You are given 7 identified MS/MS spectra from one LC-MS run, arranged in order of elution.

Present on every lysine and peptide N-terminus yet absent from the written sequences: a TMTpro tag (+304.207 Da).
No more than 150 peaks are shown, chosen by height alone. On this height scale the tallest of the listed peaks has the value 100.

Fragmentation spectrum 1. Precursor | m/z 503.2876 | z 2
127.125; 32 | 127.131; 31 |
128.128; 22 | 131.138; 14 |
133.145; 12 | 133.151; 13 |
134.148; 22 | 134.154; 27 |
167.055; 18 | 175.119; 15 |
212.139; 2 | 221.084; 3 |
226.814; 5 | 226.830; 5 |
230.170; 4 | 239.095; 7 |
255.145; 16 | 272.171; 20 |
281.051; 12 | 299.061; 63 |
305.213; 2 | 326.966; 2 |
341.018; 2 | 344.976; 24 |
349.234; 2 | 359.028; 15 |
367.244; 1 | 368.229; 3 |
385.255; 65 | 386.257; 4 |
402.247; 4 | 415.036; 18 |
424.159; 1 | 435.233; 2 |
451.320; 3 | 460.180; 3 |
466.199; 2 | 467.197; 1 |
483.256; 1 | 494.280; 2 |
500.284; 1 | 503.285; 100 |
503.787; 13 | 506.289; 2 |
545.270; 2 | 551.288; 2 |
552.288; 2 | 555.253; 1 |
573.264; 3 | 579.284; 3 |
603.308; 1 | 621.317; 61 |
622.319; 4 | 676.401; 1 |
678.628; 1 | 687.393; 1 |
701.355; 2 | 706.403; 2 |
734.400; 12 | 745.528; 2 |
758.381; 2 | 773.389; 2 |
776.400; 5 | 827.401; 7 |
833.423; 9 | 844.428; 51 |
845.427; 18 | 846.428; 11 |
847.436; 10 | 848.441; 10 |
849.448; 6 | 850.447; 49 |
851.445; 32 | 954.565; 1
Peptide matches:
1. GGSDIPR: 0.90
Modifications: only the fixed ones
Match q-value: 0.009
Assigned peaks:
reporter ion: 127.13
reporter ion: 127.13
reporter ion: 128.13
reporter ion: 131.14
reporter ion: 133.15
reporter ion: 133.15
reporter ion: 134.15
reporter ion: 134.15
y1: 175.12
y2-NH3: 255.15
y2: 272.17
cleaved tag: 305.21
y3-H2O: 367.24
y3-NH3: 368.23
y3: 385.26
y3 isotope: 386.26
y4-NH3: 483.26
p-H2O^2+: 494.28
y4: 500.28
p^2+: 503.29
p^2+ isotope: 503.79
b3: 506.29
b4-H2O: 603.31
b4: 621.32
b4 isotope: 622.32
a5: 706.40
b5: 734.40

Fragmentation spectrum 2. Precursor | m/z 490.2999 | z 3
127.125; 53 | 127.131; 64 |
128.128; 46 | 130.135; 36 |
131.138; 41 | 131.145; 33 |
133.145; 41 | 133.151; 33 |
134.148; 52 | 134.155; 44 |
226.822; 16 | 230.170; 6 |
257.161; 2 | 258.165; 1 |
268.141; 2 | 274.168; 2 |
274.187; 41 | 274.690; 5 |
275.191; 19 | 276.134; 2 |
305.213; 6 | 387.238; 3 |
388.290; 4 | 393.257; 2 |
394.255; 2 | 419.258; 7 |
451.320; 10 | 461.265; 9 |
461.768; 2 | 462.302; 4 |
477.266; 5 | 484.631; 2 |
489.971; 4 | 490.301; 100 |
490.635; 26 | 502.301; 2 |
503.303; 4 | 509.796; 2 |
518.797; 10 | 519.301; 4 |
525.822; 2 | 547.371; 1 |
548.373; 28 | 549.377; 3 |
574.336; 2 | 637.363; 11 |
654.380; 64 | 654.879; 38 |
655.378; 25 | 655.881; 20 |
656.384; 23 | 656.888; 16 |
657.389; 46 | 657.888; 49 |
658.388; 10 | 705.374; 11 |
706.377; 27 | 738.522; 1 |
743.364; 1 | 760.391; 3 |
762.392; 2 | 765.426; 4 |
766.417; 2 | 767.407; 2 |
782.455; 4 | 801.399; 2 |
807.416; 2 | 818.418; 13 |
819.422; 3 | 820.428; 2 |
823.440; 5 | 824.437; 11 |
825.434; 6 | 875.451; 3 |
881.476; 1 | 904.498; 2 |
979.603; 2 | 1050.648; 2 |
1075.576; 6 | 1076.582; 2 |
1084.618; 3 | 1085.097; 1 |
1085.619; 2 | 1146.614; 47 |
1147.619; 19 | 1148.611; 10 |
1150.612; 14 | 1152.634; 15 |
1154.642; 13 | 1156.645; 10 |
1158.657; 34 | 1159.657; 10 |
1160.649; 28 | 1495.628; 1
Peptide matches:
1. NAFQRPK: 0.90
Modifications: only the fixed ones
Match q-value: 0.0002
Assigned peaks:
reporter ion: 127.13
reporter ion: 127.13
reporter ion: 128.13
reporter ion: 130.14
reporter ion: 131.14
reporter ion: 131.15
reporter ion: 133.15
reporter ion: 133.15
reporter ion: 134.15
reporter ion: 134.16
cleaved tag: 305.21
b1: 419.26
y1: 451.32
b5^2+: 461.27
b5^2+ isotope: 461.77
a2: 462.30
p-NH3^3+: 484.63
p^3+: 490.30
p^3+ isotope: 490.64
b6^2+: 509.80
y6^2+: 525.82
y2: 548.37
y2 isotope: 549.38
b3: 637.36
b4: 765.43
b5-NH3: 904.50
y5: 979.60
y6: 1050.65

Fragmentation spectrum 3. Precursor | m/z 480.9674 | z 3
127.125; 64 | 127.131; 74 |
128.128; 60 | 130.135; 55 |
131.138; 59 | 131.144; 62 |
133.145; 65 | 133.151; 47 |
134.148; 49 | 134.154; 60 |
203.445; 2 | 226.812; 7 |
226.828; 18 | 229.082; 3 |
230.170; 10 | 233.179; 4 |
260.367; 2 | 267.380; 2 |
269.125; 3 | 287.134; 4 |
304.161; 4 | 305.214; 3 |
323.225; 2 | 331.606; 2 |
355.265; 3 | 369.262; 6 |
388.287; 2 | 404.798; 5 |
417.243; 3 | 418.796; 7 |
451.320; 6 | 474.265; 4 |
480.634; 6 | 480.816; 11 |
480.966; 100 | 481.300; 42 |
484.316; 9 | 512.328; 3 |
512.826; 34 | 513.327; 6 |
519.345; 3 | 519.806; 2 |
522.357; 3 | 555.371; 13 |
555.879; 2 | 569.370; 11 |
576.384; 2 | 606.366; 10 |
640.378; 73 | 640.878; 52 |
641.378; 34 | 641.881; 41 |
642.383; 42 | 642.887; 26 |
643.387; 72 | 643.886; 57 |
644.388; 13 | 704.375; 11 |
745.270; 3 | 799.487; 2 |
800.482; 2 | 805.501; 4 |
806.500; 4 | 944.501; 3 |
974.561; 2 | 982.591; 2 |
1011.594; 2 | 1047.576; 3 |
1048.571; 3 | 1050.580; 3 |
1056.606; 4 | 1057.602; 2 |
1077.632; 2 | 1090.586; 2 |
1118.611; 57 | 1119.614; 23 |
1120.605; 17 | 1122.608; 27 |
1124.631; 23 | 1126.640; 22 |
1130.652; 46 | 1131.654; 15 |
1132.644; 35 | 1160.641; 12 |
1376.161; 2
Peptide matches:
1. KVMGIER: 0.90
Modifications: only the fixed ones
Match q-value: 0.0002
Assigned peaks:
reporter ion: 127.13
reporter ion: 127.13
reporter ion: 128.13
reporter ion: 130.14
reporter ion: 131.14
reporter ion: 131.14
reporter ion: 133.15
reporter ion: 133.15
reporter ion: 134.15
reporter ion: 134.15
y2-NH3: 287.13
y2: 304.16
cleaved tag: 305.21
b1^2+: 369.26
y3: 417.24
b2^2+: 418.80
y4: 474.27
p^3+: 480.97
p^3+ isotope: 481.30
b3^2+: 484.32
b4^2+: 512.83
b4^2+ isotope: 513.33
b5^2+: 569.37
y6: 704.38

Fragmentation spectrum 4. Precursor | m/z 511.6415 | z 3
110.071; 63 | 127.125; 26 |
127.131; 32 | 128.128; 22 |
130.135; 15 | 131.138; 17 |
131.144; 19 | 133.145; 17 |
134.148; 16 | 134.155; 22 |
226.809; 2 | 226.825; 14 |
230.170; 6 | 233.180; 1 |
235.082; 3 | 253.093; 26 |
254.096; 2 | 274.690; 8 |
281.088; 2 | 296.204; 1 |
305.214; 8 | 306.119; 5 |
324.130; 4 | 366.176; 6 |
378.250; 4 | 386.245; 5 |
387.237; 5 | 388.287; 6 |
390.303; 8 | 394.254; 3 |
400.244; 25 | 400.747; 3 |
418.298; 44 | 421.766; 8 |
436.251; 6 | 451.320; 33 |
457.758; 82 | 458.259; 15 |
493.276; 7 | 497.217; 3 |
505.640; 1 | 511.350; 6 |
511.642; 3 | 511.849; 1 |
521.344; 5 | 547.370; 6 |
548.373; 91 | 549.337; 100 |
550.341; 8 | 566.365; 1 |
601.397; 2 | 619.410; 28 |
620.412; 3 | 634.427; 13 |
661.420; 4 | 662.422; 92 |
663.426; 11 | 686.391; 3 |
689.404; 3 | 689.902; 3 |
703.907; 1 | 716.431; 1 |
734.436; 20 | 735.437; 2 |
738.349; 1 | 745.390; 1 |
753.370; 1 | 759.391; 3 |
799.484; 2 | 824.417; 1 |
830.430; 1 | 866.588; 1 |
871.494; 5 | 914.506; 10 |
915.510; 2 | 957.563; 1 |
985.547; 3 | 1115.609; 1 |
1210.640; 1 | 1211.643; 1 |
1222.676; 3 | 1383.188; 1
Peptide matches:
1. IMIHDAPK: 0.99
Modifications: only the fixed ones
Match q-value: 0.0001
Assigned peaks:
H immonium: 110.07
reporter ion: 127.13
reporter ion: 127.13
reporter ion: 128.13
reporter ion: 130.14
reporter ion: 131.14
reporter ion: 131.14
reporter ion: 133.15
reporter ion: 134.15
reporter ion: 134.16
int HD: 253.09
int HD isotope: 254.10
y2^2+: 274.69
cleaved tag: 305.21
int HDA: 324.13
int IHD: 366.18
a1: 390.30
b4^2+: 400.24
b4^2+ isotope: 400.75
b1: 418.30
y5^2+: 436.25
y1: 451.32
b5^2+: 457.76
b5^2+ isotope: 458.26
b6^2+: 493.28
int MIHD: 497.22
p-H2O^3+: 505.64
p^3+: 511.64
a2: 521.34
y2: 548.37
b2: 549.34
b2 isotope: 550.34
y3-H2O: 601.40
y3: 619.41
y3 isotope: 620.41
a3: 634.43
b3: 662.42
b3 isotope: 663.43
y4-H2O: 716.43
y4: 734.44
y4 isotope: 735.44
b4: 799.48
y5: 871.49
b5: 914.51
b5 isotope: 915.51
b6: 985.55
y7: 1115.61

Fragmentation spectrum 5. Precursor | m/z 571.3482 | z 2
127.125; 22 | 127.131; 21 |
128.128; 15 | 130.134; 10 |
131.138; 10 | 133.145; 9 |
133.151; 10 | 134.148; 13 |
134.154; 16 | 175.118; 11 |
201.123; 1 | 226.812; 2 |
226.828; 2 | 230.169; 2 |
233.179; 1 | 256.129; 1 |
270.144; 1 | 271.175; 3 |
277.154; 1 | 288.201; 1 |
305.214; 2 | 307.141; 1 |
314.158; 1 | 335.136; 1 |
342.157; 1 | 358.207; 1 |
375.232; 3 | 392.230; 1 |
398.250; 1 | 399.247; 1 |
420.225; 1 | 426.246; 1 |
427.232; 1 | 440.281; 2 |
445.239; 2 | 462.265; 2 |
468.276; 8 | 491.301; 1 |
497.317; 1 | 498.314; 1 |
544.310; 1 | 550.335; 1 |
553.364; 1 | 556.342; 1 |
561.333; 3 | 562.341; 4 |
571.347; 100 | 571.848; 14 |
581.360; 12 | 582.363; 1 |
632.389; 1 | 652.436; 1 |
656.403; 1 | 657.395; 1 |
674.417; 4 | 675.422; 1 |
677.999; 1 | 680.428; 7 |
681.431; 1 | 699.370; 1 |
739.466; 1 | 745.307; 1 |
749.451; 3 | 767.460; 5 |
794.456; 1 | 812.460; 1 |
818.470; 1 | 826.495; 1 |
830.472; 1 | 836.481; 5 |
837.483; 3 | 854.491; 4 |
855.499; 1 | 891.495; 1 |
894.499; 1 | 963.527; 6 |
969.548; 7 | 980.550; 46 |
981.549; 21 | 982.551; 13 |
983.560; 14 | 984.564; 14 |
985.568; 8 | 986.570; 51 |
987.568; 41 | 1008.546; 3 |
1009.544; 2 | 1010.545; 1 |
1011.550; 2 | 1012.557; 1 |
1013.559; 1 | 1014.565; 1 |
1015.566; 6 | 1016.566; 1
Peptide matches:
1. YIVSSLR: 0.99
Modifications: only the fixed ones
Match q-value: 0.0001
Assigned peaks:
reporter ion: 127.13
reporter ion: 127.13
reporter ion: 128.13
reporter ion: 130.13
reporter ion: 131.14
reporter ion: 133.15
reporter ion: 133.15
reporter ion: 134.15
reporter ion: 134.15
y1: 175.12
y2-NH3: 271.18
y2: 288.20
cleaved tag: 305.21
y3-NH3: 358.21
y3: 375.23
a1: 440.28
y4-NH3: 445.24
y4: 462.27
b1: 468.28
y5-NH3: 544.31
a2: 553.36
y5: 561.33
p-H2O^2+: 562.34
p^2+: 571.35
p^2+ isotope: 571.85
b2: 581.36
b2 isotope: 582.36
a3: 652.44
y6-H2O: 656.40
y6-NH3: 657.40
y6: 674.42
y6 isotope: 675.42
b3: 680.43
b3 isotope: 681.43
a4: 739.47
b4-H2O: 749.45
b4: 767.46
a5: 826.50
b5-H2O: 836.48
b5-H2O isotope: 837.48
b5: 854.49
b5 isotope: 855.50

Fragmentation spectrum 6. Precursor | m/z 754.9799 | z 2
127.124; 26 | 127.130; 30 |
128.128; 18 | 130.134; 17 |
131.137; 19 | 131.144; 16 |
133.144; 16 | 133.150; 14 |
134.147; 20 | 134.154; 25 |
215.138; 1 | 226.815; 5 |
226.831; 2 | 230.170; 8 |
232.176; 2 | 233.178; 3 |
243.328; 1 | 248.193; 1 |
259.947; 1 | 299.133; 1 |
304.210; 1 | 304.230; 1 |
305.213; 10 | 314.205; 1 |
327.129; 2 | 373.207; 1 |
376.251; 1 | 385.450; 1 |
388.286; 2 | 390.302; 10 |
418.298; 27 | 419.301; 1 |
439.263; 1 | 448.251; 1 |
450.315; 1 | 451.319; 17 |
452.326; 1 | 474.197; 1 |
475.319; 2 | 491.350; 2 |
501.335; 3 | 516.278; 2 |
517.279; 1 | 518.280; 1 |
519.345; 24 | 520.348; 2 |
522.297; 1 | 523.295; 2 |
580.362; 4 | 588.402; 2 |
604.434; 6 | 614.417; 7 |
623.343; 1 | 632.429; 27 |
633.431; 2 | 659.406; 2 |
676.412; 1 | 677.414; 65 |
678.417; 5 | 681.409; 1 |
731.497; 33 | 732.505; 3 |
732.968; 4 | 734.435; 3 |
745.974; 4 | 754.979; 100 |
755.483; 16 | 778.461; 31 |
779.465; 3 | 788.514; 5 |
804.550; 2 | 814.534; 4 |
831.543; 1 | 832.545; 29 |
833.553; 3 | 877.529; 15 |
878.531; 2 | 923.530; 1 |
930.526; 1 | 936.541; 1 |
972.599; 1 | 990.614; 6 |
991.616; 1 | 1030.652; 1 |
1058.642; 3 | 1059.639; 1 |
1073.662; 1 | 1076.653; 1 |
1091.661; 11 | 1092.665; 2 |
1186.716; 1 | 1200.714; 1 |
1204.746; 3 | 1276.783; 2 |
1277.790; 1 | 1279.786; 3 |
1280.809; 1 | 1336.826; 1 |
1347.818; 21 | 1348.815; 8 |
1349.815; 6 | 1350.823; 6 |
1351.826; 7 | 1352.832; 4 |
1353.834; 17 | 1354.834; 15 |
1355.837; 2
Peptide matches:
1. LTIVTPEK: 0.99
Modifications: only the fixed ones
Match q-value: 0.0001
Assigned peaks:
reporter ion: 127.12
reporter ion: 127.13
reporter ion: 128.13
reporter ion: 130.13
reporter ion: 131.14
reporter ion: 131.14
reporter ion: 133.14
reporter ion: 133.15
reporter ion: 134.15
reporter ion: 134.15
int TI: 215.14
cleaved tag: 305.21
int TIV: 314.21
a1: 390.30
b1: 418.30
b1 isotope: 419.30
y1: 451.32
y1 isotope: 452.33
a2: 491.35
b2-H2O: 501.34
b2: 519.35
b2 isotope: 520.35
y2: 580.36
a3: 604.43
b3-H2O: 614.42
b3: 632.43
b3 isotope: 633.43
y3-H2O: 659.41
y3: 677.41
y3 isotope: 678.42
b4: 731.50
b4 isotope: 732.51
p-H2O^2+: 745.97
p^2+: 754.98
p^2+ isotope: 755.48
y4: 778.46
y4 isotope: 779.47
a5: 804.55
b5-H2O: 814.53
b5: 832.55
b5 isotope: 833.55
y5: 877.53
y5 isotope: 878.53
y6-H2O: 972.60
y6: 990.61
y6 isotope: 991.62
b7: 1058.64
b7 isotope: 1059.64
y7: 1091.66
y7 isotope: 1092.67

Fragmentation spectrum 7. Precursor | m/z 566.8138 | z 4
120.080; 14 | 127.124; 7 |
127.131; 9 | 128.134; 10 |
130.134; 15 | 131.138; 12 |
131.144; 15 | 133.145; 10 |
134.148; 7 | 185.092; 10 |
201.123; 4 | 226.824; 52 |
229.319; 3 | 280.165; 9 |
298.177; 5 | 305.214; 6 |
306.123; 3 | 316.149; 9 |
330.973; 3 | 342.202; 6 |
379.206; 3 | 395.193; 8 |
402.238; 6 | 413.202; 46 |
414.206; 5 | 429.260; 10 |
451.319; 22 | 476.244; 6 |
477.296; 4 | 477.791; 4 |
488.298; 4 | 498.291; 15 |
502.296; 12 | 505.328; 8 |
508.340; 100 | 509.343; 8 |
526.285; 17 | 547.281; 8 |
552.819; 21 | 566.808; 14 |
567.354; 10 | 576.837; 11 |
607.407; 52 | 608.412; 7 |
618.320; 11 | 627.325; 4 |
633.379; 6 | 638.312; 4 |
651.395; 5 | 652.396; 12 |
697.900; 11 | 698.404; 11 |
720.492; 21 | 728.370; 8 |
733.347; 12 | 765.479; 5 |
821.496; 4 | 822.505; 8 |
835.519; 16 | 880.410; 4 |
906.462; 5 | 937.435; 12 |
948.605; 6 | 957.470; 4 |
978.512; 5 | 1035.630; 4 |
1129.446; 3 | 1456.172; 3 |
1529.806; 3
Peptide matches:
1. LRPGEPPTLEAATTFFGR: 0.90
Modifications: only the fixed ones
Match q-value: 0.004
Assigned peaks:
F immonium: 120.08
reporter ion: 127.12
reporter ion: 127.13
reporter ion: 128.13
reporter ion: 130.13
reporter ion: 131.14
reporter ion: 131.14
reporter ion: 133.15
reporter ion: 134.15
cleaved tag: 305.21
y3: 379.21
b5^2+: 429.26
b6^2+: 477.79
b8^2+: 576.84
y5: 627.33
b9^2+: 633.38
b10^2+: 697.90
b10^2+ isotope: 698.40
y6: 728.37

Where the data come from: Species: Bdellovibrio bacteriovorus HD100. Proteins were subjected to digestion with trypsin. Instrument used: Orbitrap Fusion Lumos.